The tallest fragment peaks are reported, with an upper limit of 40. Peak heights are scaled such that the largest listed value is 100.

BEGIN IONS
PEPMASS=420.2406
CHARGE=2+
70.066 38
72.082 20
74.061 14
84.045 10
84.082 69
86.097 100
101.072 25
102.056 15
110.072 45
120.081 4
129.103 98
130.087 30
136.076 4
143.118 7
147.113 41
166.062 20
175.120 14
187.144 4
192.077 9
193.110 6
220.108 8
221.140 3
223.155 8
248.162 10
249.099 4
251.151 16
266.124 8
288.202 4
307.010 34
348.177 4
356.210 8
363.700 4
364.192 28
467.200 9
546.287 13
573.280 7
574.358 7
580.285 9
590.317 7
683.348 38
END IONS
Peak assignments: Imm-K-NH3 84.08, Imm-L/I 86.10, a1+ 101.07, Imm-H 110.07, y1-H2O+ 129.10, y1-NH3+ 130.09, y1+ 147.11, b2+ 266.12, y6++ 356.21, b4+ 467.20, y5+ 574.36, b5+ 580.29
Matches:
* [+57.0215]-AHSNILK (prob. 0.80)
Measured neutral mass: 838.467 Da

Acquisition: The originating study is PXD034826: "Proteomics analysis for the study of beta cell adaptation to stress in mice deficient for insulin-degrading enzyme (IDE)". Sample from Mus musculus. Conditions of this sample: strain: NOD; material: pancreatic islets. Cleaved with trypsin. Tandem mass spectra were obtained on timsTOF. Fragments with a clear isotope pattern were recalculated as singly charged ions.